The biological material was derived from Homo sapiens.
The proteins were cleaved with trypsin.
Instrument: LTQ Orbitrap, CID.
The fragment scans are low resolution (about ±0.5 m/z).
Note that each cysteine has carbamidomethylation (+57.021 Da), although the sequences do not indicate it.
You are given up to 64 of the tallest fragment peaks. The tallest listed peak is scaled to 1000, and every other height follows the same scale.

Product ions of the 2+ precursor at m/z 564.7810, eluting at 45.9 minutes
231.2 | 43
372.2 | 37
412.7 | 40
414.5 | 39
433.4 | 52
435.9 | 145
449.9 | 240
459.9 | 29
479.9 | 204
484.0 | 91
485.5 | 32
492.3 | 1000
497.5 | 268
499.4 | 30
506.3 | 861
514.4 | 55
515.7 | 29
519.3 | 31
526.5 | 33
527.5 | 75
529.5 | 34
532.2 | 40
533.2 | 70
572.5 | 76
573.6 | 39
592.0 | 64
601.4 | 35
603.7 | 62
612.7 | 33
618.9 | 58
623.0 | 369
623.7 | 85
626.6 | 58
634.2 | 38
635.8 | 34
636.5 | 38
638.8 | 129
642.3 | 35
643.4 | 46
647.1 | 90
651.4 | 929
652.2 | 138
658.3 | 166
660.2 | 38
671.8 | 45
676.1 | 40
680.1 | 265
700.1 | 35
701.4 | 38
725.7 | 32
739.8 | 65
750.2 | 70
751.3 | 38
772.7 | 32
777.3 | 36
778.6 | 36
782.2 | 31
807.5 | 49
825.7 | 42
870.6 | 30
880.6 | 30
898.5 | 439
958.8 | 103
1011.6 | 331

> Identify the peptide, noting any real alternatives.
GIWEHQFLV
Probability: 0.99

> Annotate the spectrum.
y4 506.3, b7 898.5, b8 1011.6, b8-H2O(2+) 497.5, b7(2+) 449.9, y7(2+) 479.9, y7 958.8, y5 643.4, y2 231.2, b7-H2O 880.6

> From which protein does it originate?
Serpin B10 (SERPINB10, P48595), residues 191 to 199.

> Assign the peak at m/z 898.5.
The annotation at m/z 898.5 is b7, which stands for the first 7 residues (GIWEHQF), charge 1+.

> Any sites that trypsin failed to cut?
None present.